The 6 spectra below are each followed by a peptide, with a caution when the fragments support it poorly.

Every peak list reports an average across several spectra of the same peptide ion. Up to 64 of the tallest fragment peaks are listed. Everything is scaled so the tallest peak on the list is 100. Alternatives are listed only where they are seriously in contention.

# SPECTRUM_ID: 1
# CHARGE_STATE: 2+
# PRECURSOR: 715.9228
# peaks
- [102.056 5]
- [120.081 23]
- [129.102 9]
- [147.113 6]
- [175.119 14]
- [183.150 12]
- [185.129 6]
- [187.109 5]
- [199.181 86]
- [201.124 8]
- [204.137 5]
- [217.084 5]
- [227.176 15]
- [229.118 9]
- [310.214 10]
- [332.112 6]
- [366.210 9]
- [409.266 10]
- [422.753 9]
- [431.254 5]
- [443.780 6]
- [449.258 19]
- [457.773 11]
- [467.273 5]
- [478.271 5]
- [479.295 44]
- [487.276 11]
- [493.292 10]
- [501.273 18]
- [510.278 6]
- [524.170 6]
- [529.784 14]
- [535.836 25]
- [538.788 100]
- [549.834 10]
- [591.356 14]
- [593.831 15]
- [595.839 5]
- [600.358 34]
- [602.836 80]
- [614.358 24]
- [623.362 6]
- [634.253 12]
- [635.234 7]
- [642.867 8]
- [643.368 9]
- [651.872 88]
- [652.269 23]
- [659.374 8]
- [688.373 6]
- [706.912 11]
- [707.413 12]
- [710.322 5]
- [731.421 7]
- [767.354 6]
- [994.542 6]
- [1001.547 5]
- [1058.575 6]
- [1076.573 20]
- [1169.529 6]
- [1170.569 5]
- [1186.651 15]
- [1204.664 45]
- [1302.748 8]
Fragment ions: 147.113: y1 | 204.137: y2 | 994.542: y9 | 1204.664: y11 | 602.836: y11^2 | 659.374: y12^2 | 227.176: b2 | 129.102: y1-H2O | 187.109: y2-NH3 | 652.269: y6-NH3 | 1186.651: y11-H2O | 593.831: y11-H2O^2 | 199.181: a2 | 706.912: precursor-H2O^2 | 707.413: precursor-NH3^2 | 310.214: internal PLV
Candidate: LIPLVILNALEGK with a potassium ion in place of a proton (+37.956 Da); the site is not settled - fairly high, 90%

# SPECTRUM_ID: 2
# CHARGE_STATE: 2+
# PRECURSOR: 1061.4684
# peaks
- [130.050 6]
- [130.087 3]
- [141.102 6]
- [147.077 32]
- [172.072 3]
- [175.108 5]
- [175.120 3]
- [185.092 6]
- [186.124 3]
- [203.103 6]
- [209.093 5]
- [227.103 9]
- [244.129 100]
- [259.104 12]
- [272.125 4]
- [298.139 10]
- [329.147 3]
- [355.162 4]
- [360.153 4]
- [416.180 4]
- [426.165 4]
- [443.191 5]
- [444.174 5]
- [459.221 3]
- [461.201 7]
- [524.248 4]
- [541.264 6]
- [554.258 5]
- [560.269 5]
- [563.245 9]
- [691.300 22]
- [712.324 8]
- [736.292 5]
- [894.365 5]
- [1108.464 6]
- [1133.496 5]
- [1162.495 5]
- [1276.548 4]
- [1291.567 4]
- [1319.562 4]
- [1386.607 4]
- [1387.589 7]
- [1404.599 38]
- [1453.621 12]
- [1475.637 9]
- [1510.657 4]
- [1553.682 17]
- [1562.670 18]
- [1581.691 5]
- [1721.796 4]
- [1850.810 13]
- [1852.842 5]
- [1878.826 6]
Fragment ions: 147.077: y1 | 244.129: y2 | 563.245: y5 | 691.300: y7 | 1108.464: y11 | 1404.599: y14 | 1475.637: y15 | 1562.670: y16 | 203.103: b2 | 461.201: b5 | 560.269: b6 | 1878.826: b20 | 130.050: y1-NH3 | 227.103: y2-NH3 | 1386.607: y14-H2O | 1387.589: y14-NH3 | 185.092: b2-H2O | 272.125: b3-H2O | 329.147: b4-H2O | 443.191: b5-H2O | 444.174: b5-NH3 | 175.108: a2 | 1850.810: a20 | 172.072: internal GN | 259.104: internal SGN | 360.153: internal TSGN
Candidate: TTSGNVSAPAQSSQDGAPAEPQ with a sodium ion in place of a proton (+21.982 Da); the site is not settled - fairly high, 90%

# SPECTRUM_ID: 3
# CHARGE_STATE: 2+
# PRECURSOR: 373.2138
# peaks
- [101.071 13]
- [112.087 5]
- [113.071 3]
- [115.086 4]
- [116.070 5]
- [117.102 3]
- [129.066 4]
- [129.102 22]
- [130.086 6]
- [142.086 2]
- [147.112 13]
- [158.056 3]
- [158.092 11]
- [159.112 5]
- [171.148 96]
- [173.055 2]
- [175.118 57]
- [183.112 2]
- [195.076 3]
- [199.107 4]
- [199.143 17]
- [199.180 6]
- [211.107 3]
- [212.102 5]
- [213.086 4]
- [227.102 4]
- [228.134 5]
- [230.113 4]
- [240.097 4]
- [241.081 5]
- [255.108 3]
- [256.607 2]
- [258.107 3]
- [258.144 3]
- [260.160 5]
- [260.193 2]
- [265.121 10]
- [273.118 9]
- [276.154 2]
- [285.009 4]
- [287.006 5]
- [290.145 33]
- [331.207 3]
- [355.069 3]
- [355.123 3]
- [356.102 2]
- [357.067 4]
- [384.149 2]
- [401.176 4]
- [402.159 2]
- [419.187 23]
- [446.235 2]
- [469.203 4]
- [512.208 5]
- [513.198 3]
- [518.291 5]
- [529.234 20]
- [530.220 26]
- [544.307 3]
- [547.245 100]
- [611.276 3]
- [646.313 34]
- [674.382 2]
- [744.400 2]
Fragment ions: 147.112: y1 | 260.193: y2 | 518.291: y5 | 228.134: b2 | 129.102: y1-H2O | 130.086: y1-NH3 | 211.107: b2-NH3 | 469.203: b5-NH3 | 101.071: a1
Candidate: QVGSNIK - medium, 65%

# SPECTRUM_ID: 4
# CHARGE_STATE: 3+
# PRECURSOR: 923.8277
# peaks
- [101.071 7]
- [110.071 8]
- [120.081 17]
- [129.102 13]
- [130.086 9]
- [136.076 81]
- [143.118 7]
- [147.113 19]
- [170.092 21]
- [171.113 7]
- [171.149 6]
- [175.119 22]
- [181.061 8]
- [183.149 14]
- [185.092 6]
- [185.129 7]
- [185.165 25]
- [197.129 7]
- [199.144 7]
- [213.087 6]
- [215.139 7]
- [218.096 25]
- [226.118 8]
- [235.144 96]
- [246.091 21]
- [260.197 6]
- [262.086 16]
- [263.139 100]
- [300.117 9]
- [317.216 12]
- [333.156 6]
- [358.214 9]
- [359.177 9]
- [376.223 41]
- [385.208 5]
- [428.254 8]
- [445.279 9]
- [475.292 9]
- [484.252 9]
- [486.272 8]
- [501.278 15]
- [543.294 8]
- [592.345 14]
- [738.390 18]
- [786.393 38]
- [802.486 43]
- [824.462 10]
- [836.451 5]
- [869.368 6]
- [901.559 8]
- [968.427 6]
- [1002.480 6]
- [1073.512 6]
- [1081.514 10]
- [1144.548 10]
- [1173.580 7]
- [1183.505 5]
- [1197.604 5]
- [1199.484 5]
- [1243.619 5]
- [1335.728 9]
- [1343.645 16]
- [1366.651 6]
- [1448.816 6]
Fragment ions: 147.113: y1 | 260.197: y2 | 317.216: y3 | 445.279: y4 | 592.345: y5 | 802.486: y7 | 901.559: y8 | 1335.728: y12 | 1448.816: y13 | 836.451: y24^3 | 263.139: b2 | 376.223: b3 | 475.292: b4 | 129.102: y1-H2O | 130.086: y1-NH3 | 428.254: y4-NH3 | 358.214: b3-H2O | 235.144: a2 | 143.118: internal GI-CO | 171.113: internal GI | 171.149: internal VV-CO | 197.129: internal VP | 199.144: internal VV | 333.156: internal FQG | 486.272: internal PLFQ | 543.294: internal PLFQG | 101.071: imm. Q | 120.081: imm. F | 136.076: imm. Y
Candidate: YVLVVTSTTGQGDLPDSIVPLFQGIK + a sodium ion in place of a proton (+21.982 Da) (site open) - fairly high, 90%

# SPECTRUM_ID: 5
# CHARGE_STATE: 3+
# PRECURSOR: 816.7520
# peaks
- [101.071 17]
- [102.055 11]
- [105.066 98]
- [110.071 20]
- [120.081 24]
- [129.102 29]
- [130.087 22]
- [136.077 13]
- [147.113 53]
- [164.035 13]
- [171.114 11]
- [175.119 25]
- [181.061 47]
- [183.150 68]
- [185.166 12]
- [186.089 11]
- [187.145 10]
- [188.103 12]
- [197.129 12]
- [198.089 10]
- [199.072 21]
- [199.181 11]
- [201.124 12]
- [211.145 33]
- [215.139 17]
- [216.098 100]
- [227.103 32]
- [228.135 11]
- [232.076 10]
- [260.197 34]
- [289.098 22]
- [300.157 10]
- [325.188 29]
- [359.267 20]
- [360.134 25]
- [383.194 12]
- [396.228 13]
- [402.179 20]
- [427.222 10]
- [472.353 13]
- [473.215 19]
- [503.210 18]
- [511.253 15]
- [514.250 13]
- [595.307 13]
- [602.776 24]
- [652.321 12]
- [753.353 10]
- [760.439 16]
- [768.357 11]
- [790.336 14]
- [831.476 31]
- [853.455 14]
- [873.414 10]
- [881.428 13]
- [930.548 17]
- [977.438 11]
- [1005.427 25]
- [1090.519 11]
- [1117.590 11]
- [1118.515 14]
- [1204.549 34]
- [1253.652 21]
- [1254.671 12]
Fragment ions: 147.113: y1 | 260.197: y2 | 359.267: y3 | 472.353: y4 | 760.439: y6 | 831.476: y7 | 930.548: y8 | 216.098: b2 | 1005.427: b9 | 1118.515: b10 | 129.102: y1-H2O | 130.087: y1-NH3 | 198.089: b2-H2O | 199.072: b2-NH3 | 188.103: a2 | 977.438: a9 | 1090.519: a10 | 325.188: internal PLN | 360.134: internal AC(cam)Q | 396.228: internal PLNA | 402.179: internal C(cam)QL | 473.215: internal AC(cam)QL | 511.253: internal PLNAD | 101.071: imm. Q
Candidate: SQPLNADQELVSDVVAC(cam)QLVIK with a sodium ion in place of a proton (+21.982 Da) (unlocalised) - fairly high, 90%

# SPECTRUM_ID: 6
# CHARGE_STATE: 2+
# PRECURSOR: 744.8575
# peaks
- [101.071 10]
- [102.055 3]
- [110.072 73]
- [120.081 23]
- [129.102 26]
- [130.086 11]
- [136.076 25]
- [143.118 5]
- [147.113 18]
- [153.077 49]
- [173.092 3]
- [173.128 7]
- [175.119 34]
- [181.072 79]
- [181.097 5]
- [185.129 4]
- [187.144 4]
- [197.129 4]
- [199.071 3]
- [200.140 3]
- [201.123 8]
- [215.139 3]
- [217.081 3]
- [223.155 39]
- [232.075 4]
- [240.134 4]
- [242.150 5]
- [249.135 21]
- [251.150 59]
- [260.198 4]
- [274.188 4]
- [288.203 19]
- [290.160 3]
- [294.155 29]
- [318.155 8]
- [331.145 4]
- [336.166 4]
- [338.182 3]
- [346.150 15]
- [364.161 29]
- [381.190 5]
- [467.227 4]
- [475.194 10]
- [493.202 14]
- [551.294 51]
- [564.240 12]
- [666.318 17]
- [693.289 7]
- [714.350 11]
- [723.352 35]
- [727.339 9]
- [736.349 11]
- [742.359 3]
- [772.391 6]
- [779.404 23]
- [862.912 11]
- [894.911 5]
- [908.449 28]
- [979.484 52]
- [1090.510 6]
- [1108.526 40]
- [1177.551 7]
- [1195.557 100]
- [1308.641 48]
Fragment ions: 175.119: y1 | 274.188: y2 | 551.294: y4 | 666.318: y5 | 779.404: y6 | 908.449: y7 | 979.484: y8 | 1108.526: y9 | 1195.557: y10 | 1308.641: y11 | 181.072: b1 | 294.155: b2 | 381.190: b3 | 1090.510: y9-H2O | 1177.551: y10-H2O | 153.077: a1 | 736.349: precursor-NH3^2 | 173.128: internal LS-CO | 199.071: internal SE-H2O | 201.123: internal LS | 217.081: internal SE | 102.055: imm. E | 110.072: imm. H | 136.076: imm. Y
Candidate: (carb)-HLSEAEIDNYVR - high, 99%
Mods: carbamylation on the N-terminus

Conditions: Sample: Escherichia coli. Fragmentation = HCD.